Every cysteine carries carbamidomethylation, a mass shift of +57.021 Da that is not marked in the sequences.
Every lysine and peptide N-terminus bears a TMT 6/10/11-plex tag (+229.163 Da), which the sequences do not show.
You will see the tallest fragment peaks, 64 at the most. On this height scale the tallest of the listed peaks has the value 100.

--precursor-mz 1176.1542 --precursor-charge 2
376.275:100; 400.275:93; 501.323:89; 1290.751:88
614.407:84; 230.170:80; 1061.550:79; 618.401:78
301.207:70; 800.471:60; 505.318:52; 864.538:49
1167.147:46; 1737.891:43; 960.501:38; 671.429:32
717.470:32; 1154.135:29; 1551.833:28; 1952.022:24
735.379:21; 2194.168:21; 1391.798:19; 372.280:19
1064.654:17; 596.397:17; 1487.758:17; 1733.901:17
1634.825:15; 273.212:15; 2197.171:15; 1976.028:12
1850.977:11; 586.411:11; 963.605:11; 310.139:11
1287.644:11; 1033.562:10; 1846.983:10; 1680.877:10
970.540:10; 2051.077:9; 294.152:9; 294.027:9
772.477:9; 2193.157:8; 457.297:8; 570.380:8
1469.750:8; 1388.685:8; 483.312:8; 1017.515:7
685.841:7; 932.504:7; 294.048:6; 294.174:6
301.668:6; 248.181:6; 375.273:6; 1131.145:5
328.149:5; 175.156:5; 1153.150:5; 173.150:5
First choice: AVTLGECTPETVFVLEK - confident
Mods: only the fixed ones
Bond coverage: 15 of 16
Taxon: Oceanidesulfovibrio marinus
Measured neutral mass: 2350.294 Da
Residues whose order the peaks leave open: P9-E10
Fragment matches:
| m/z | ion |
|---|---|
| 376.275 | y1 |
| 400.275 | b2 |
| 501.323 | b3 |
| 1290.751 | y9 |
| 614.407 | b4 |
| 230.170 | tag ion |
| 1061.550 | b8 |
| 618.401 | y3 |
| 301.207 | b1 |
| 800.471 | b6 |
| 505.318 | y2 |
| 864.538 | y5 |
| 1167.147 | prec-H2O++ |
| 1737.891 | y13 |
| 960.501 | b7 |
| 671.429 | b5 |
| 717.470 | y4 |
| 1551.833 | y11 |
| 1952.022 | y15 |
| 1391.798 | y10 |
| 372.280 | a2 |
| 1064.654 | y7 |
| 596.397 | b4-H2O |
| 1487.758 | b12 |
| 1733.901 | b14 |
| 1634.825 | b13 |
| 273.212 | a1 |
| 1976.028 | b16 |
| 1850.977 | y14 |
| 586.411 | a4 |
| 963.605 | y6 |
| 310.139 | int(TPE-H2O) |
| 1287.644 | b10 |
| 1846.983 | b15 |
| 1680.877 | y12 |
| 2051.077 | y16 |
| 772.477 | a6 |
| 1469.750 | b12-H2O |
| 1388.685 | b11 |
| 483.312 | b3-H2O |
| 932.504 | a7 |
| 328.149 | int(TPE) |

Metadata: The sample analysed here came from Oceanidesulfovibrio marinus. Experimental condition: run type: fraction series; strain: CS1; material: cells. Proteins were subjected to digestion with trypsin. Data were collected with HCD fragmentation on Q Exactive Plus.